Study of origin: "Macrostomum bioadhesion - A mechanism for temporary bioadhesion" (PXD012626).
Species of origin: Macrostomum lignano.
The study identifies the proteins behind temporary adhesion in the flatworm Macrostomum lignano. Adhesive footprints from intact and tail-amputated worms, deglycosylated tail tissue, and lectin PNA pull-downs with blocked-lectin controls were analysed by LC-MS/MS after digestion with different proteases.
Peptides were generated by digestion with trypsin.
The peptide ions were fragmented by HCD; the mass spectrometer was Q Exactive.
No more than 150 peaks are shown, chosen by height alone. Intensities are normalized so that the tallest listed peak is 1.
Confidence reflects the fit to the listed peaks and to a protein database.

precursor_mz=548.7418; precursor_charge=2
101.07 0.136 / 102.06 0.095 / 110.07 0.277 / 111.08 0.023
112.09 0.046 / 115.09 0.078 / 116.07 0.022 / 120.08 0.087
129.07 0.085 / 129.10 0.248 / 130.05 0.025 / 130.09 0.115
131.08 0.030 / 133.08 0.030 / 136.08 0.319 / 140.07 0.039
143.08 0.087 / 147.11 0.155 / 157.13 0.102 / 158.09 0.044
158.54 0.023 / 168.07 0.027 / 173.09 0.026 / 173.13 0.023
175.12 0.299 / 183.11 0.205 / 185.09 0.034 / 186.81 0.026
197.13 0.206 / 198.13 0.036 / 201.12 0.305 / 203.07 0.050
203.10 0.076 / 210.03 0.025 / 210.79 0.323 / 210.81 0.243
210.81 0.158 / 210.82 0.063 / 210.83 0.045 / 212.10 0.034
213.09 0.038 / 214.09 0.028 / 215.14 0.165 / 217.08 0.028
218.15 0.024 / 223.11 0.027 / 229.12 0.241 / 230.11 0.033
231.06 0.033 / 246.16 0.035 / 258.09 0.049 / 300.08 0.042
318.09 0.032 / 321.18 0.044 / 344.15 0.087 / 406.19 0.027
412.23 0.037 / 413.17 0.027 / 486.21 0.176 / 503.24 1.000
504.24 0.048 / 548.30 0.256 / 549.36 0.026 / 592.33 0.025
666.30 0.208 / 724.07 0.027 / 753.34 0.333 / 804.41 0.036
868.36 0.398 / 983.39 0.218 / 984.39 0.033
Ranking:
1) LDDSYPC(+57.02)AR - 0.99
PTMs: carbamidomethylation on C7
Chemical formula: C45H69N13O17S
Bonds covered: 8 of 8
Source protein: KH_dom_type_1 domain-containing protein (A0A1I8GCA0)
Location: 43-51
Organism: Macrostomum lignano
Neutral mass: 1095.469 Da
Residues whose order the peaks leave open: none
Annotated peaks:
112.09 → imm. R-NH3
136.08 → imm. Y
158.09 → y1-NH3
175.12 → y1
201.12 → a2
203.07 → int. DS
229.12 → b2
231.06 → int. DD
246.16 → y2
258.09 → int. PC(+57.02)
300.08 → int. DDS-H2O
318.09 → int. DDS
344.15 → b3
406.19 → y3
413.17 → b4-H2O
486.21 → y4-NH3
503.24 → y4
504.24 → y4 M+1
666.30 → y5
753.34 → y6
868.36 → y7
983.39 → y8
984.39 → y8 M+1